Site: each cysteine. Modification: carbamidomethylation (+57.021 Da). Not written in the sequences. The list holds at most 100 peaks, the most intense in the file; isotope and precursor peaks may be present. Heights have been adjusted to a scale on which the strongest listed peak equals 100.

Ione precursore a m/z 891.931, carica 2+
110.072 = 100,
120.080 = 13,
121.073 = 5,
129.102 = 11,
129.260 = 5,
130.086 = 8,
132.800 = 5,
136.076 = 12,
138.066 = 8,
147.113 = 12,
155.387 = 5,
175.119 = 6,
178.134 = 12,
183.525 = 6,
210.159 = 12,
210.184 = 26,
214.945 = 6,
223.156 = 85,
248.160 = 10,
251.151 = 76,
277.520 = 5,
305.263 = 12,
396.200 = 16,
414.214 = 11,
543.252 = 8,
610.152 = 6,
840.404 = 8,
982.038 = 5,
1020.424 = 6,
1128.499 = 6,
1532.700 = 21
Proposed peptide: HLYEIASETQSEFTK 0.90
PTMs: none
Formula: C79H119N19O28
Monoisotopic mass: 1781.8472 Da
Matched intensity: 74%
Bonds covered: 6 of 14
Fragment ions: 110.07: imm H, 223.16: a2, 251.15: b2, 1532.70: y13, 396.20: b3-H2O, 120.08: imm F, 136.08: imm Y, 147.11: y1, 129.10: y1-H2O, 414.21: b3, 248.16: y2, 130.09: y1-NH3, 840.40: y7, 543.25: b4

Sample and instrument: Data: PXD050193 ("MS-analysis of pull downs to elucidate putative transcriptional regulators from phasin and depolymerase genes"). The origin of the sample is Cupriavidus necator H16. Sample conditions: strain: Re2058/pCB113 (derived from H16); material: promoter pull-down eluate from crude protein extract; medium: mineral salts medium with canola oil and urea; treatment: promoter DNA pull-down. The protein sample was treated with trypsin for digestion. Mass spectrometer used: Q Exactive HF. Processing: isotope clusters collapsed and converted to charge 1; other peaks left as measured.